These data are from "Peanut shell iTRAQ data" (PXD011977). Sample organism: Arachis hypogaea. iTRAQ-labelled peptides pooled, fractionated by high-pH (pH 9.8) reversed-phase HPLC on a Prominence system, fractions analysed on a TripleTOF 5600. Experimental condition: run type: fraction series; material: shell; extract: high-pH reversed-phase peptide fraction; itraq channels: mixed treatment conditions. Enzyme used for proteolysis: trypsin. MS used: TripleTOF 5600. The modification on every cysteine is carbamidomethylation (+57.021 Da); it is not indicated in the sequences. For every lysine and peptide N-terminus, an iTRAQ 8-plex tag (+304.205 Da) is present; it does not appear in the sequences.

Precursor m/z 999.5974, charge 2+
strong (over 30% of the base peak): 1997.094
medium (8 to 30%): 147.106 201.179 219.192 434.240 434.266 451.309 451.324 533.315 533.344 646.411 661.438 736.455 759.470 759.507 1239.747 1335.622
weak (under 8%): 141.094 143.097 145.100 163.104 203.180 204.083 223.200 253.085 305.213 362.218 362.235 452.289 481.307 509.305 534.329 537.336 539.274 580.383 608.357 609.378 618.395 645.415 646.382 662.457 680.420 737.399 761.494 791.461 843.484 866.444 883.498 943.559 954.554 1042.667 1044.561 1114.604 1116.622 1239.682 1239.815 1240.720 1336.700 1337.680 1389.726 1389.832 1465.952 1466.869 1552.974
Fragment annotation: y1 +K at 451.32; y3 +TQ at 680.42; y4 +Y at 843.48; y8 at 1239.75; b2 +EV at 533.32; b3 +I at 646.41; b4 +L at 759.51; b6 +PS at 943.56; cleaved tag at 305.21
Plausible peptides:
* EVILPSVIYTQK: 95%
Share of listed intensity explained: 18%; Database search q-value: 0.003; From protein: W2 domain-containing protein (Ahy_A09g043915, A0A445BJG7); Location: 101-112; Residues whose order the peaks leave open: E1-V2, P5-S6, V7-I8, T10-Q11